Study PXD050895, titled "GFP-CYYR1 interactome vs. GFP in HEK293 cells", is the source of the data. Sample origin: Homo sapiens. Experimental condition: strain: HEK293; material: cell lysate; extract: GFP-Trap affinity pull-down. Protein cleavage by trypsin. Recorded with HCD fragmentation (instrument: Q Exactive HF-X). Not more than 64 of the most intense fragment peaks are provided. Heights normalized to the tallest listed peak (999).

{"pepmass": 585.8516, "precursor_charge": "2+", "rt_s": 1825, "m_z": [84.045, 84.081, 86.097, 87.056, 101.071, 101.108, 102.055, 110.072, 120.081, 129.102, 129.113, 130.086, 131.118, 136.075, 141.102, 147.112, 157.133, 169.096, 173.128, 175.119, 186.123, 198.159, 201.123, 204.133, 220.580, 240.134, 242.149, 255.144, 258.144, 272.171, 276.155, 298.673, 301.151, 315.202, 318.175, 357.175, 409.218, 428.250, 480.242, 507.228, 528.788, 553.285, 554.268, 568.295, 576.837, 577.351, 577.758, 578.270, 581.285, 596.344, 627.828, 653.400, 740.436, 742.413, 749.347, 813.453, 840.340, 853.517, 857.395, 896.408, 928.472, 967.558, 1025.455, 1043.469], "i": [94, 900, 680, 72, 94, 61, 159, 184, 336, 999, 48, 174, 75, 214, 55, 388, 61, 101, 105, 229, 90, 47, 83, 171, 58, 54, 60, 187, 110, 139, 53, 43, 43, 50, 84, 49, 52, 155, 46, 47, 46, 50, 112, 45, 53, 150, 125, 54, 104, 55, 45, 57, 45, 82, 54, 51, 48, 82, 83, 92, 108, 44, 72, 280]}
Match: IRAQLASLNGK
Assignment confidence: 0.99
Not ruled out: nothing close
Formula: C50H91N17O15
Mass error: +0.5 ppm
Share of listed intensity explained: 48%
Cleavages seen: 5 of 10
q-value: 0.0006
Organism: Homo sapiens
Observed mass: 1169.689 Da
Peak identities: 129.102 (y(1)-H2O), 84.081 (Imm-K-NH3), 86.097 (Imm-L/I), 147.112 (y(1)), 130.086 (y(1)-NH3), 204.133 (y(2)), 101.071 (Imm-Q), 84.045 (Imm-Q-NH3), 318.175 (y(3)), 853.517 (b(8)), 87.056 (Imm-N), 101.108 (Imm-K), 653.400 (b(6)), 576.837 (prec-H2O²⁺), 813.453 (y(8)-NH3), 129.113 (Imm-R), 740.436 (b(7)), 967.558 (b(9)), 301.151 (y(3)-NH3)
Likely also present: KGEFETGFEK (2+), giving 186.123 (b(2)), 276.155 (y(2)), 480.242 (y(4)), 857.395 (y(7)), 896.408 (b(8)), 1025.455 (b(9))